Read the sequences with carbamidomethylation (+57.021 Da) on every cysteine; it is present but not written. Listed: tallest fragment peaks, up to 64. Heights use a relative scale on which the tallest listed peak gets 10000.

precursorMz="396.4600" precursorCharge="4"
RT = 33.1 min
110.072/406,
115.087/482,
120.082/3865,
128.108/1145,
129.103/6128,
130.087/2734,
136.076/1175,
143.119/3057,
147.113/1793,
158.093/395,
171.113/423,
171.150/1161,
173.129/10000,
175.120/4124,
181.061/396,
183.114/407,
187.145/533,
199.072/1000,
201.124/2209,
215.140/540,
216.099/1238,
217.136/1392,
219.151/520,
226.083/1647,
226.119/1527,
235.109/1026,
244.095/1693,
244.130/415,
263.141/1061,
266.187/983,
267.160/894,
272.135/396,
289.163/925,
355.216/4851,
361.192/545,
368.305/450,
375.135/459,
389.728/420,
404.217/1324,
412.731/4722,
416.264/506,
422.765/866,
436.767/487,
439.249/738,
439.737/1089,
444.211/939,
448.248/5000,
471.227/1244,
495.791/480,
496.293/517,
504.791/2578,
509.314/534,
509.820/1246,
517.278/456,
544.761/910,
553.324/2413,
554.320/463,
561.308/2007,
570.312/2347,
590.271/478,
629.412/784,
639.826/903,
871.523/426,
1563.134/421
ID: SINEMLADRHLQR (prob. 0.99)
Modified residues: none
Theoretical neutral mass: 1581.8046 Da
Error: +4.0 ppm
Bond coverage: 9 of 12
Organism: Homo sapiens
Precursor neutral mass: 1581.811 Da
Order not fixed by the main ion series: S1-I2, N3-E4, L11-Q12
Assigned peaks: 175.120 -> y1, 416.264 -> y3, 553.324 -> y4, 355.216 -> y5++, 412.731 -> y6++, 448.248 -> y7++, 504.791 -> y8++, 570.312 -> y9++, 201.124 -> b2, 444.211 -> b4, 158.093 -> y1-NH3, 404.217 -> y6-NH3++, 439.737 -> y7-NH3++, 495.791 -> y8-H2O++, 561.308 -> y9-H2O++, 183.114 -> b2-H2O, 173.129 -> a2, 216.099 -> int(NE-CO), 226.083 -> int(NE-H2O), 244.095 -> int(NE), 272.135 -> int(DR), 375.135 -> int(NEM), 110.072 -> imm(H), 496.293 -> y8-H2O++ isotope

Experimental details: The sample comes from Homo sapiens. Cleaved with trypsin. Fragmentation method: HCD.